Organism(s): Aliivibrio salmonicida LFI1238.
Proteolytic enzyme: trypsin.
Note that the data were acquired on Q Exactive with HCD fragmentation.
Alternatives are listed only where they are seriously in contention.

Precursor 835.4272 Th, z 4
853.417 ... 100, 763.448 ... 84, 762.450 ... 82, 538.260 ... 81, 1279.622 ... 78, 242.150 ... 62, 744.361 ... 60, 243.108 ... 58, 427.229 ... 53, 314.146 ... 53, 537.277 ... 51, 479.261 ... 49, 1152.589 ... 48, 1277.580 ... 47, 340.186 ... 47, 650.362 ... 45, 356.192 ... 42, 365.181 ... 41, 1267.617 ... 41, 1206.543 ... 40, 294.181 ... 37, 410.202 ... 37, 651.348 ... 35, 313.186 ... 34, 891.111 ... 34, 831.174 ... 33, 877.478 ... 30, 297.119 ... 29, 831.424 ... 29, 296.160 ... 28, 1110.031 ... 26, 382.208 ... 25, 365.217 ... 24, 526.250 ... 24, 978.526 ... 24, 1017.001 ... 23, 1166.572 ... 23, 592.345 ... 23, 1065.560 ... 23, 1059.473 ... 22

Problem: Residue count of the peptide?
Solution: Length: 31 residues.

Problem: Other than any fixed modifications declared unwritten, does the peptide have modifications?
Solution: Yes. Modification list: deamidation on N24.

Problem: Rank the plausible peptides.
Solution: QLANQILPELADDKAINSHDSSTN[Deamidated]GLINAFK
Probability: 0.99

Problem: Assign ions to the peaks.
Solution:
y2 294.181
y3 365.217
y4 479.261
y5 592.345
y7 762.450
y8 877.478
y9 978.526
y10 1065.560
y11 1152.589
y12 1267.617
y19^2+ 1017.001
y21^2+ 1110.031
y22^2+ 1166.572
y24^2+ 1279.622
y24^3+ 853.417
y25^3+ 891.111
b2 242.150
b3 313.186
b4 427.229
b3-17 296.160
b4-17 410.202
b5-18 537.277
b5-17 538.260
b6-18 650.362
b6-17 651.348
b7-18 763.448
prec-17^4+ 831.174
NQ internal 243.108
ANQ internal 314.146
LPE internal 340.186
NQI internal 356.192
PELAD internal 526.250
prec-17^4+ isotope 831.424

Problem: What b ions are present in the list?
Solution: b2, b3 and b4.

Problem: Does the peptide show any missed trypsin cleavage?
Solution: Total missed: 1 (after K14).

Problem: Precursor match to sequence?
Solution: Calculated m/z: 835.4270; error: +0.2 ppm.